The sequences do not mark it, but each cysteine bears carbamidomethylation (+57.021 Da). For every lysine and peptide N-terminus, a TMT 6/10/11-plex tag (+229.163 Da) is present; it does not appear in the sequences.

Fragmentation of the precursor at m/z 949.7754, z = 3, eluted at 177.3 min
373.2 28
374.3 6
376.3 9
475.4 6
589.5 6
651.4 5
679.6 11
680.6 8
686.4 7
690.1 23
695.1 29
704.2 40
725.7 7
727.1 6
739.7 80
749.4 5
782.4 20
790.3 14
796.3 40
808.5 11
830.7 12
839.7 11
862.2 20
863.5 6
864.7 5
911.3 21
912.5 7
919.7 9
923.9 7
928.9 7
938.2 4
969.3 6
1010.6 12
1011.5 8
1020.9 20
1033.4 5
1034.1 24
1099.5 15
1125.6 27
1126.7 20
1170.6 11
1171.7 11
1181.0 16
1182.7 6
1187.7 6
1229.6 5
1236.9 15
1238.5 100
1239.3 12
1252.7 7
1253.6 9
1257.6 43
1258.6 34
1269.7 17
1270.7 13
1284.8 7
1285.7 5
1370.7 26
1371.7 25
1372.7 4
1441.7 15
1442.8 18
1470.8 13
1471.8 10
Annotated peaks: 373.2 [y3+ +PTR], 651.4 [y5+ +YD], 782.4 [y6+ +M], 911.3 [y7+ +E], 1170.6 [y9+ +CV], 1257.6 [y10+ +S], 1370.7 [y11+ +I], 1441.7 [y12+ +A], 790.3 [y13++ +H], 862.2 [y15++ +GS], 589.5 [b3+ +LFV], 749.4 [b4+ +C], 863.5 [b6+ +GG], 1125.6 [b8+ +FD], 1182.7 [b9+ +G], 1269.7 [b10+ +S], 704.2 [b11++ +H], 739.7 [b12++ +A], 796.3 [b13++ +I], 839.7 [b14++ +S], 969.3 [b16++ +CV], 1033.4 [b17++ +E], 1099.5 [b18++ +M], 1181.0 [b19++ +Y], 1238.5 [b20++ +D], 695.1 [b11-H2O++], 1171.7 [b19-H2O++], 919.7 [b15++ or y16++], 1010.6 [y8+ or b7+], 374.3 [y3+ isotope], 912.5 [y7+ isotope], 1126.7 [b8+ isotope], 1258.6 [y10+ isotope], 1270.7 [b10+ isotope], 1371.7 [y11+ isotope]
Candidates, best first:
1. LFVCGGFDGSHAISCVEMYDPTR [confident, 99%]
Chemical formula: C121[13C]4H188N31[15N]O38S3
Intensity explained: 73%
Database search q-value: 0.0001
Protein: Influenza virus NS1A-binding protein (IVNS1ABP, Q9Y6Y0)
Location: 561-583
Order taken from the database: L1-V3, F7-D8, C15-V16, P21-R23

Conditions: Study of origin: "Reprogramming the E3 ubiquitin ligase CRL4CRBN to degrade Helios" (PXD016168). The material is from Homo sapiens. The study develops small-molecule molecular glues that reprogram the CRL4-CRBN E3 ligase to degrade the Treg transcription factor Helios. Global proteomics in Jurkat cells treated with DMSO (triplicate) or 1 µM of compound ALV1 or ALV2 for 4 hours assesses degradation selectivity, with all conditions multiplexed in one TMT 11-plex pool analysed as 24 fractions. The sample: run type: fraction series; strain: Jurkat; material: cells; health: T-cell acute lymphoblastic leukemia cell line; time: 4 hours; tmt channels: vehicle (DMSO) x3, ALV1 1 µM, ALV2 1 µM; fraction: 21. Proteolysis: trypsin. Instrument and fragmentation method: Orbitrap Fusion Lumos, CID. Fragment masses are of low resolution, good to about 0.5 m/z.